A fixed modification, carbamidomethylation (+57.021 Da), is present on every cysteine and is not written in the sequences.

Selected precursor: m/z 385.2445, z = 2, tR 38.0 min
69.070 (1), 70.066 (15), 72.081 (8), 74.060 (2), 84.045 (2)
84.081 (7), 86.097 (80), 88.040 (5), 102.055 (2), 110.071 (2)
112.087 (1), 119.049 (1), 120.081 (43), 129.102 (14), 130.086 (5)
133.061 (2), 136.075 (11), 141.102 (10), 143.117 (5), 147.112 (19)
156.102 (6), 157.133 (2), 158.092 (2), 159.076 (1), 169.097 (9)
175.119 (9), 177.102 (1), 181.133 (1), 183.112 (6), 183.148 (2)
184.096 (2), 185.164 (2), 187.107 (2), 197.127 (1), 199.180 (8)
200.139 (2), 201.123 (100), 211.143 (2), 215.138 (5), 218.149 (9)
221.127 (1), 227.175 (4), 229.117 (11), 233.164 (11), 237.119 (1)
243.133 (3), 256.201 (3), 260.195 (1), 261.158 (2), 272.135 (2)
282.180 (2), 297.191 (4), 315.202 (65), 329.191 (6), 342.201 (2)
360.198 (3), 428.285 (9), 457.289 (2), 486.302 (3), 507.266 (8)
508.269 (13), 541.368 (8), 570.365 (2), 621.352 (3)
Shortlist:
#1 DILLPAK: 98%
Chemical formula: C36H64N8O10; Calculated mass: 768.4745 Da; Mass error: -0.1 ppm; Share of listed intensity explained: 68%; Organism: Phaeodactylum tricornutum; Neutral mass: 768.474 Da
Marked peaks: immonium P (70.066); immonium K-NH3 (84.081); immonium L/I (86.097); a1 (88.040); y1-H2O (129.102); y1-NH3 (130.086); PA-CO internal (141.102); y1 (147.112); PA internal (169.097); LP-CO internal (183.148); IL-CO internal (199.180); y2-H2O (200.139); a2 (201.123); LP internal (211.143); y2 (218.149); IL internal (227.175); b2 (229.117); LPA internal (282.180); y3-H2O (297.191); y3 (315.202); b3 (342.201); y4 (428.285); y5 (541.368)

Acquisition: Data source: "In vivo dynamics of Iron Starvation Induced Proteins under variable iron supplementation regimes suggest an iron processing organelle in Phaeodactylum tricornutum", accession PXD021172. Sample origin: Phaeodactylum tricornutum. Sample conditions: material: cells. Proteins were proteolysed with trypsin. Mass spectrometer: Q Exactive Plus.